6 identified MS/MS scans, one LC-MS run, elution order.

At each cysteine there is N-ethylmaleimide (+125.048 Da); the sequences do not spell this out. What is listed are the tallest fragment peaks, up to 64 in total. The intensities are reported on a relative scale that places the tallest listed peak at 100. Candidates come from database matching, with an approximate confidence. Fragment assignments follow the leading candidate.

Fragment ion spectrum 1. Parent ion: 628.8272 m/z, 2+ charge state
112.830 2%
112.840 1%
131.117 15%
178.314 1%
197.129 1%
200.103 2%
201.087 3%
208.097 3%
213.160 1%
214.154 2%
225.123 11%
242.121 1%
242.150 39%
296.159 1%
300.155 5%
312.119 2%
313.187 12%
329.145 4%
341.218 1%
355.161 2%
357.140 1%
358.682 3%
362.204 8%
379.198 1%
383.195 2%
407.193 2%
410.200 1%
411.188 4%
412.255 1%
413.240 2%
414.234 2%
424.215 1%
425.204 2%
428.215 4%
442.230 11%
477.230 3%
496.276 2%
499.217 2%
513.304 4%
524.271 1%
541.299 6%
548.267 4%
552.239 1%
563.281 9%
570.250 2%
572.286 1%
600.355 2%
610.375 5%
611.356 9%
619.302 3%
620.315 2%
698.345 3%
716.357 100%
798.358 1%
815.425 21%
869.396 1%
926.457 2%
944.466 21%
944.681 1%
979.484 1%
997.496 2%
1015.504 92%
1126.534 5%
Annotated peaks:
y4: 362.204
y5 +D: 477.230
y6 +A: 548.267
y7 +A: 619.302
y8 +P: 716.357
y8++: 358.682
y9 +V: 815.425
y10 +E: 944.466
y11 +A: 1015.504
y12++ +Q: 572.286
b2 +LQ: 242.150
b3 +A: 313.187
b4 +E: 442.230
b5 +V: 541.299
y8-H2O: 698.345
y10-H2O: 926.457
y11-H2O: 997.496
y12-NH3: 1126.534
y12-H2O++: 563.281
b2-NH3: 225.123
b3-NH3: 296.159
b4-H2O: 424.215
b4-NH3: 425.204
b5-NH3: 524.271
a2: 214.154
a4: 414.234
a5: 513.304
p-NH3++: 620.315
internal VP: 197.129
internal QA: 200.103
internal AE: 201.087
internal AEV: 300.155
internal QAE: 329.145
internal PAAD: 355.161
internal QAEV: 428.215
internal PAADGS: 499.217
Top candidate: LQAEVPAADGSAK [99%]
Cleavages seen: 9 of 12 | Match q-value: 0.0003

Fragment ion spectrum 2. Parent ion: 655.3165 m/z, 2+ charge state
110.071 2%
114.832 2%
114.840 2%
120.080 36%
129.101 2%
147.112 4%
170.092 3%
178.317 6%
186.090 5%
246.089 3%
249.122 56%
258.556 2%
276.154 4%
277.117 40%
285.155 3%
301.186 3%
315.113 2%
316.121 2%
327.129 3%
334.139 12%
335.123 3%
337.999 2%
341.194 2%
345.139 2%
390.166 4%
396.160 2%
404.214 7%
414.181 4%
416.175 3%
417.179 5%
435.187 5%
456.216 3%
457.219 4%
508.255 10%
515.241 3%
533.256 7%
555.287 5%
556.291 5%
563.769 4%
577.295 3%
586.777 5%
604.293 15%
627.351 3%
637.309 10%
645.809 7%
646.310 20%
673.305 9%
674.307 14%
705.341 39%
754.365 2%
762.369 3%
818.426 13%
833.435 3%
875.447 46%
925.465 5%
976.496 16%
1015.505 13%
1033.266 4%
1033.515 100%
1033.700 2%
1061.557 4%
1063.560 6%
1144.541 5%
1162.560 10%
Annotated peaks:
y1 +K: 147.112
y2 +E: 276.154
y3 +Q: 404.214
y4 +E: 533.256
y5 +A: 604.293
y6 +T: 705.341
y7 +L: 818.426
y8 +G: 875.447
y9 +T: 976.496
y10 +G: 1033.515
y11 +E: 1162.560
b2 +FE: 277.117
b3 +G: 334.139
b4 +T: 435.187
y1-H2O: 129.101
y4-H2O: 515.241
y10-H2O: 1015.505
y10-H2O++: 508.255
y11-H2O: 1144.541
b4-H2O: 417.179
a2: 249.122
p-H2O++: 646.310
internal EGTG: 345.139
imm. F: 120.080
Top candidate: FEGTGLTAEQEK [99%]
Cleavages seen: 11 of 11 | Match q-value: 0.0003

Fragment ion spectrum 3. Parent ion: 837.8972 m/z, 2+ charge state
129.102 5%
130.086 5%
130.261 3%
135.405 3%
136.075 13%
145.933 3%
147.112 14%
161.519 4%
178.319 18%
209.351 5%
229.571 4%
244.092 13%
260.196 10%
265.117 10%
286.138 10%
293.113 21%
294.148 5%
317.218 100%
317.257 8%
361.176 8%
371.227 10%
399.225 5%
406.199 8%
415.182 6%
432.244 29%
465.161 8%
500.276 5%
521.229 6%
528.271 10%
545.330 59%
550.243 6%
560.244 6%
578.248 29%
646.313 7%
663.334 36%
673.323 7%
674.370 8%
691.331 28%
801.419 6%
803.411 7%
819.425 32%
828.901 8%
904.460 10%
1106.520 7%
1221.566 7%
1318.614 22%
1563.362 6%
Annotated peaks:
y1 +K: 147.112
y7: 803.411
y8 +T: 904.460
y11 +DAM: 1221.566
y12 +P: 1318.614
b2 +QD: 244.092
y1-H2O: 129.102
y1-NH3: 130.086
Top candidate: QDLPDAMTPTEVTEK [90%]
Cleavages seen: 6 of 14 | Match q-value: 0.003

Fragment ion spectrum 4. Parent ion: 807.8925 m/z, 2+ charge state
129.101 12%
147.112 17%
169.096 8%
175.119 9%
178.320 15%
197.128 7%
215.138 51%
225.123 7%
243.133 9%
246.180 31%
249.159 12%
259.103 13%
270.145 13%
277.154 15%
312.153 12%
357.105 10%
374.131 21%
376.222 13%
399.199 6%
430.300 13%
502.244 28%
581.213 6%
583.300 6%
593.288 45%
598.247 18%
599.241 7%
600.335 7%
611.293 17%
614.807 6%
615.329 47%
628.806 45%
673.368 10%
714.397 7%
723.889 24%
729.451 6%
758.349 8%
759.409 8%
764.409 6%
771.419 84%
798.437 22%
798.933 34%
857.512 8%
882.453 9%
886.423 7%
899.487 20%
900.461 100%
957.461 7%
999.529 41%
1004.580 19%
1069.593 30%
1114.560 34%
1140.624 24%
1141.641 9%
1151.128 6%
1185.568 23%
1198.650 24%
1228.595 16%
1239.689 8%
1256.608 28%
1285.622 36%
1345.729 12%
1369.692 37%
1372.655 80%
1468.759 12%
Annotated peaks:
y1 +R: 175.119
y3 +CV: 502.244
y4 +L: 615.329
y5 +V: 714.397
y6 +G: 771.419
y7 +E: 900.461
y8 +V: 999.529
y9 +D: 1114.560
y10 +N: 1228.595
y10++: 614.807
y11 +G: 1285.622
y12 +S: 1372.655
b2 +EI: 243.133
y7-H2O: 882.453
b2-H2O: 225.123
b3-H2O: 312.153
b6-H2O: 598.247
a2: 215.138
internal SGN: 259.103
internal SGND: 374.131
Top candidate: EISGNDVEGVLCVR [99%]
Cleavages seen: 11 of 13 | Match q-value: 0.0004

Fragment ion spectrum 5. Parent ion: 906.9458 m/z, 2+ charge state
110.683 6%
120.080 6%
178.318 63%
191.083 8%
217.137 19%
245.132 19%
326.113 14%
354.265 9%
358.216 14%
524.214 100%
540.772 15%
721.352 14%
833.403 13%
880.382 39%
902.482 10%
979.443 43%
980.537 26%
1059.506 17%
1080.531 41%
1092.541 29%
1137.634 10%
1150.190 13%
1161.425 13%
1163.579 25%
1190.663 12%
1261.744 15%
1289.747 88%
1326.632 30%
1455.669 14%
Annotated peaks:
y8: 880.382
y9 +V: 979.443
y10 +I: 1092.541
y11 +A: 1163.579
y12 +Y: 1326.632
y13 +E: 1455.669
b2 +MI: 245.132
b3 +L: 358.216
b6 +EYA: 721.352
a2: 217.137
Top candidate: MILEYAIVNQMDTSGK [90%]
Cleavages seen: 7 of 15 | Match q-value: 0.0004

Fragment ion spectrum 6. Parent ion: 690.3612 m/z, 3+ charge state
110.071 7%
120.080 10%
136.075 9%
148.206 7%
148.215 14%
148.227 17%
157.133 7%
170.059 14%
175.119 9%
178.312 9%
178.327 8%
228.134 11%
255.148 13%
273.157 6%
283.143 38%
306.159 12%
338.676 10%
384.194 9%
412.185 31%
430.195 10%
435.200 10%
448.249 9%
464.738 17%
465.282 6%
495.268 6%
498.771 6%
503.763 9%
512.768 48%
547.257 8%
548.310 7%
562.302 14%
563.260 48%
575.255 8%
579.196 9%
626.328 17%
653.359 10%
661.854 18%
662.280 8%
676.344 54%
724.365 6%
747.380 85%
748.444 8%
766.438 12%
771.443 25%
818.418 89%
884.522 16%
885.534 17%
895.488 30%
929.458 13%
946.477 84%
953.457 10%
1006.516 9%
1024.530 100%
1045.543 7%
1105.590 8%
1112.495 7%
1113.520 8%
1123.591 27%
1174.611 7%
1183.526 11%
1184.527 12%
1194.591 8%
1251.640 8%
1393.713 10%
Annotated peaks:
y1 +R: 175.119
y2 +M: 306.159
y3 +E: 435.200
y4 +Q: 563.260
y5 +I: 676.344
y5++: 338.676
y6 +A: 747.380
y7 +A: 818.418
y8 +Q: 946.477
y9 +V: 1045.543
b4: 465.282
b6 +TS: 653.359
b7 +L: 766.438
b8 +E: 895.488
b8++: 448.249
b9 +E: 1024.530
b9++: 512.768
b10 +V: 1123.591
b10++: 562.302
b11++ +Q: 626.328
b12++ +A: 661.854
y8-H2O++: 464.738
b9-H2O: 1006.516
b9-H2O++: 503.763
b10-H2O: 1105.590
internal VQ: 228.134
imm. H: 110.071
Top candidate: LLHTTSLEEVQAAIQEMR [99%]
Cleavages seen: 13 of 17 | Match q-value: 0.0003

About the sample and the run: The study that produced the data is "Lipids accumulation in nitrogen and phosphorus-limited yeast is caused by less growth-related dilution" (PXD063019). Species in the dataset: Yarrowia lipolytica and Rhodotorula toruloides. The sample: strain: IFO0880; material: cells; method: label-free data-dependent acquisition, Orbitrap Fusion Lumos. The proteins underwent trypsin digestion. Fragmentation: HCD.